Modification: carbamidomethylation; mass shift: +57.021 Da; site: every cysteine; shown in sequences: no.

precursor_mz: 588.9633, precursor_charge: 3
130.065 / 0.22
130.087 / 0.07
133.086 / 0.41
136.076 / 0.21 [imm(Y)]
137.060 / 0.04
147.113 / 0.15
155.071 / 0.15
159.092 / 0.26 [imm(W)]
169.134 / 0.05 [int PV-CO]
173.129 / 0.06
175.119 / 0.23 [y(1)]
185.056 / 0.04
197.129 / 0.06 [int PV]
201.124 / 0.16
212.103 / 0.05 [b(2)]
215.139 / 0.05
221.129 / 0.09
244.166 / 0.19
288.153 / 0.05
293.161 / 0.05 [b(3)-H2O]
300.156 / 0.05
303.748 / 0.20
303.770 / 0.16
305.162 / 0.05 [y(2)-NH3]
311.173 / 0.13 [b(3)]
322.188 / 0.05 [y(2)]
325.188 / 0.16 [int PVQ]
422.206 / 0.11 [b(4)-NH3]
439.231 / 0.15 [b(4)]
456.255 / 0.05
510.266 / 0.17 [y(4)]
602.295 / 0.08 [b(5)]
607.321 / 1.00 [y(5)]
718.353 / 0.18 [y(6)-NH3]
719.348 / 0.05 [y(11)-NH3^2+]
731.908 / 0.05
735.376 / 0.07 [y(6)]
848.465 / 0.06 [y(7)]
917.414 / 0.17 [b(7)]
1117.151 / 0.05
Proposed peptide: NPVQYWEIQPSTFR (high)
Elemental formula: C82H117N21O23
Calculated mass: 1763.8631 Da
Cleavages seen: 10 of 13
Protein: Decorin (DCN, O46542)
Residues: 333-346
Residues whose order the peaks leave open: N1-P2, W6-E7, S11-T12

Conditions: The sample was prepared from Equus caballus. The sample: material: dental pulp of cheek tooth; extract: guanidine hydrochloride extract. Peptides were produced with trypsin as the protease. The experiment used Q Exactive HF as its mass spectrometer.